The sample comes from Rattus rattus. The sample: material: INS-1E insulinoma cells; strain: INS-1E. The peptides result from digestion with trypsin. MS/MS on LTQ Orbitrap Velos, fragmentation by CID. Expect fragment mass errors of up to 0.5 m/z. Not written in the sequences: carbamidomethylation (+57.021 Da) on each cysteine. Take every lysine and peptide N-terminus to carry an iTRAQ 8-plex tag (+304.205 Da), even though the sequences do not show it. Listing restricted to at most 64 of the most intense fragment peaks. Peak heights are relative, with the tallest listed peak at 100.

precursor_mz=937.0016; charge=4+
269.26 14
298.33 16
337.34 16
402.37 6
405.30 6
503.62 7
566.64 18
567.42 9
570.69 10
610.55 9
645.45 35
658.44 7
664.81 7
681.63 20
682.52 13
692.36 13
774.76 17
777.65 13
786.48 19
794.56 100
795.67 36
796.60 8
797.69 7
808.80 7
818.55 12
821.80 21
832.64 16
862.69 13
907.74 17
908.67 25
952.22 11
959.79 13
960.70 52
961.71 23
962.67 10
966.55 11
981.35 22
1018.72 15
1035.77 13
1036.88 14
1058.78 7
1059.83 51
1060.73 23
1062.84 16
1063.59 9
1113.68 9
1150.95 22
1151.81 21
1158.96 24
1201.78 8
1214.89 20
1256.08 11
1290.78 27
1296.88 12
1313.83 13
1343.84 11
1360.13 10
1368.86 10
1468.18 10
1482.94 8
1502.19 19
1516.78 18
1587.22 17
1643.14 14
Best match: LNLGEEVPVIIHRDNIISDYDQIIDYVER
Assignment confidence: confident
Modified residues: only the fixed ones
Calculated mass: 3743.9677 Da
Mass error: +2.6 ppm
Matched intensity: 45%
Backbone bonds with an ion: 11 of 28
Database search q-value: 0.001
From protein: Ganglioside-induced differentiation-associated protein 1-like 1 (Gdap1l1, B4F774)
Precursor neutral mass: 3743.977 Da
Identified fragments:
566.64: y4
645.45: b3
681.63: y5
777.65: y6-NH3
794.56: y6
795.67: y6 iso1
862.69: y14-H2O^2+
907.74: y7
960.70: b6
961.71: b6 iso1
1018.72: y8-NH3
1035.77: y8
1059.83: b7
1060.73: b7 iso1
1256.08: b9
1296.88: y10-NH3
1313.83: y10
1343.84: y22^2+
1368.86: b10